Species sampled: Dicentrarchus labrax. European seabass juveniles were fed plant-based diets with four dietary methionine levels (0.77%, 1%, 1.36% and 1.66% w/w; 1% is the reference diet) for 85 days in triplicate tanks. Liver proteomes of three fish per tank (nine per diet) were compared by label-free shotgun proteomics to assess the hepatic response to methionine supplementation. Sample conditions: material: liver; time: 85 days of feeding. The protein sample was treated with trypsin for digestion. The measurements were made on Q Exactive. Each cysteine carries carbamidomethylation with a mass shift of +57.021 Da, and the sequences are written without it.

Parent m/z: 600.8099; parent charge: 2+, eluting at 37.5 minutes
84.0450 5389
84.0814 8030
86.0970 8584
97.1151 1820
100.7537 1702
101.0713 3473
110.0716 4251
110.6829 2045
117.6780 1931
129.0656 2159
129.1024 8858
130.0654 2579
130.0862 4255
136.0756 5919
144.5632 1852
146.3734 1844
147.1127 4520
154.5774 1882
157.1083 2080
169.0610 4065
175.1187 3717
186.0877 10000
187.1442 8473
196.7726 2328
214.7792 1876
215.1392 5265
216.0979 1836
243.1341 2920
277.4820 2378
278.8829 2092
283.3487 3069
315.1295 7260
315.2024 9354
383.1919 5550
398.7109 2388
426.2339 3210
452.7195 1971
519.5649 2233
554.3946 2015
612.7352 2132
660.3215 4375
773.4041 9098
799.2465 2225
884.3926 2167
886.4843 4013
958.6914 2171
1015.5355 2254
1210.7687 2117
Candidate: ANEILTDEPAK [0.99]
Calculated mass: 1199.6034 Da
Precursor error: +1.6 ppm
Share of listed intensity explained: 50%
Protein's organism: Dicentrarchus labrax
Peak labels: immonium E-18 = 84.05; immonium K-17 = 84.08; immonium L/I = 86.10; y1-18 = 129.10; y1-17 = 130.09; y1 = 147.11; b2-17 = 169.06; b2 = 186.09; b3 = 315.13; y3 = 315.20; y4-18 = 426.23; y6 = 660.32; y7 = 773.40; y8 = 886.48; y9 = 1015.54